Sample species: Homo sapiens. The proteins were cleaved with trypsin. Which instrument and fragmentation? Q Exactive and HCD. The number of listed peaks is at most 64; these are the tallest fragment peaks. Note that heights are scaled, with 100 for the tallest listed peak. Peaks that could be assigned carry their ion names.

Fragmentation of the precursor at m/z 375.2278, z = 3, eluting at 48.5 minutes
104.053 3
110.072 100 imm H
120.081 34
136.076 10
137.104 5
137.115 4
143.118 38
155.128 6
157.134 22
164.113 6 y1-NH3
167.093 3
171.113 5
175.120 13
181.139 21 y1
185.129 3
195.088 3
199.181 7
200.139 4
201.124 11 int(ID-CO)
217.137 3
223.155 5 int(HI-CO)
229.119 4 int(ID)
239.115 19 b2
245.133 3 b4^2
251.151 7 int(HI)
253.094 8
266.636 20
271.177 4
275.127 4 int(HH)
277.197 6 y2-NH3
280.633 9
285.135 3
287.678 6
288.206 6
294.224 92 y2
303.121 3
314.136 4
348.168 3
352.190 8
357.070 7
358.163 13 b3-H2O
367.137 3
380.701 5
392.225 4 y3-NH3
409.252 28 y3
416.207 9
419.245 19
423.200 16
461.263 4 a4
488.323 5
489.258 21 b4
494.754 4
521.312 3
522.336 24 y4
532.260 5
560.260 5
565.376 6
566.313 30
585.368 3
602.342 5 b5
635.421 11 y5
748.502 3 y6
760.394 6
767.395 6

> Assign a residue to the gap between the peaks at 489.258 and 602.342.
That is a gap of 113.084, so it matches leucine or isoleucine (L/I) (residue mass 113.084).

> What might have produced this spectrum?
THHILIDLR[Label:13C(6)]
Probability: 99%

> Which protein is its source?
Tumor-associated calcium signal transducer 2 (TACSTD2, P09758), residues 151 to 159.

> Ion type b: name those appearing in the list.
b2, b4 and b5.